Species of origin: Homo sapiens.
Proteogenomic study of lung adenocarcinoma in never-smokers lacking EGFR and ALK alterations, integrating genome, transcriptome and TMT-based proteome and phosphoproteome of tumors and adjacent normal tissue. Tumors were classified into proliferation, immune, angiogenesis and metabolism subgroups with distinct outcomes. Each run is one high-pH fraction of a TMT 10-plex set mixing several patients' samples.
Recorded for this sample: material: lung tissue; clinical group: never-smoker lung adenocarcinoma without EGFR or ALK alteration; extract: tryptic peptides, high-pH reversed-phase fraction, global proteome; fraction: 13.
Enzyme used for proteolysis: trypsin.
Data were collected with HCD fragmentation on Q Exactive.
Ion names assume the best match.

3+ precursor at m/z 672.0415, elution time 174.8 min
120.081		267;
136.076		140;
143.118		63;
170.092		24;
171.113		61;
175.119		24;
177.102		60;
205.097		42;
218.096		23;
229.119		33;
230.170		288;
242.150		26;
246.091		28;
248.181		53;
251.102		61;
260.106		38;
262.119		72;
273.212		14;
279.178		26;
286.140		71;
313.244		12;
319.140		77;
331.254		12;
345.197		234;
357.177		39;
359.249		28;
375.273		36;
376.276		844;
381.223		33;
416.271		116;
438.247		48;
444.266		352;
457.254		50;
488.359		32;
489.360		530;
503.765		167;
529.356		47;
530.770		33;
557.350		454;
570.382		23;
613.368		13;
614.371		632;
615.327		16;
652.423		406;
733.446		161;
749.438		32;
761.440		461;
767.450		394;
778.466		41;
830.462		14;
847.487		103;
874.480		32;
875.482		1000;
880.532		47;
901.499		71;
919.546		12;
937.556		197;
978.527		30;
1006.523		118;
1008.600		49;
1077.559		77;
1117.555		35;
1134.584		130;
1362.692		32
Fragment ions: 376.276 is y1 +K(tmt); 489.360 is y2 +L; 652.423 is y3 +Y; 767.450 is y4 +D; 880.532 is y5 +L; 937.556 is y6 +G; 1008.600 is y7 +A; 345.197 is b1 +(tmt)-D; 444.266 is b2 +V; 557.350 is b3 +I; 614.371 is b4 +G; 761.440 is b5 +F; 875.482 is b6 +N; 1006.523 is b7 +M; 1077.559 is b8 +A; 1134.584 is b9 +G; 1362.692 is b11 +LD; 359.249 is y1-NH3; 749.438 is y4-H2O; 919.546 is y6-H2O; 1117.555 is b9-NH3; 416.271 is a2; 529.356 is a3; 733.446 is a5; 847.487 is a6; 978.527 is a7; 143.118 is IG-CO internal; 171.113 is IG internal; 177.102 is GF-CO internal; 205.097 is GF internal; 218.096 is NM-CO internal; 229.119 is LD internal; 242.150 is AGL internal; 246.091 is NM internal; 260.106 is MAG internal; 262.119 is FN internal; 286.140 is GLD internal; 319.140 is GFN internal; 357.177 is AGLD internal; 120.081 is imm F; 136.076 is imm Y; 230.170 is intact tag
Candidate: (tmt)-DVIGFNMAGLDYLK(tmt) 0.99
Formula: C87[13C]8H150N18[15N]2O25S
Monoisotopic mass: 2013.1011 Da
Precursor mass error: +0.8 ppm
Share of listed intensity explained: 90%
Backbone bonds with an ion: 13 of 13
Source protein: WD repeat-containing protein 3 (WDR3, Q9UNX4)
Residues: 893-906
Species: Homo sapiens
Neutral mass: 2013.103 Da
Residues the ladder does not order: none